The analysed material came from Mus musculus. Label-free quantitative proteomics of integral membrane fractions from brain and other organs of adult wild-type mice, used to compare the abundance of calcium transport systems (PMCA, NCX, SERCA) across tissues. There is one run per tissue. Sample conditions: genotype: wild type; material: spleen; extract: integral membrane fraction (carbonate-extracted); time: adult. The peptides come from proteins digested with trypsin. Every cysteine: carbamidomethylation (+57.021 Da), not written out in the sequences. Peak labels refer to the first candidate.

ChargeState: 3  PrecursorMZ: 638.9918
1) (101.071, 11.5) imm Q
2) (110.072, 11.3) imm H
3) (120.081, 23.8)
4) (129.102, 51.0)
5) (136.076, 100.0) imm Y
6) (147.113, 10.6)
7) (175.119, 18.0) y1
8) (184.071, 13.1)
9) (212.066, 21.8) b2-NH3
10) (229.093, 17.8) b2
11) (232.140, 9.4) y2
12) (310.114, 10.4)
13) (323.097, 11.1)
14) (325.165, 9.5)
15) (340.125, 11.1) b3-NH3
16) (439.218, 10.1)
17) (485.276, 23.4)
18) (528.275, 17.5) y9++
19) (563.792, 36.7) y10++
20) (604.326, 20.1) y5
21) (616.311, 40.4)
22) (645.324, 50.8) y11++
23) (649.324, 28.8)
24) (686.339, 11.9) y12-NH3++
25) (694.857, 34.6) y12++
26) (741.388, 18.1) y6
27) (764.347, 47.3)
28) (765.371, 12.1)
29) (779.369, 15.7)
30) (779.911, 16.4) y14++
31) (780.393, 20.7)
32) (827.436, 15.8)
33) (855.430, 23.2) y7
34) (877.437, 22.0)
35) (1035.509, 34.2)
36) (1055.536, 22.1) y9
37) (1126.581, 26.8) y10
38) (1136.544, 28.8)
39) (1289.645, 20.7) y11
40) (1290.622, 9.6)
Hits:
  NNQGIVYASLNHCVIGR, 99%
PTMs: only the fixed ones
Error: +0.3 ppm
Matched intensity: 53%
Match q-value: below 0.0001
From protein: B- and T-lymphocyte attenuator (Btla, Q7TSA3)
Residues: 268-284
Measured neutral mass: 1913.954 Da
Apparently also in the isolation window: KGADIMYTGTLDCWRK, 3+, precursor 638.98. Ions: y1 147.113, b6 616.311, y4 649.324, y5 764.347, y6 877.437, y8 1035.509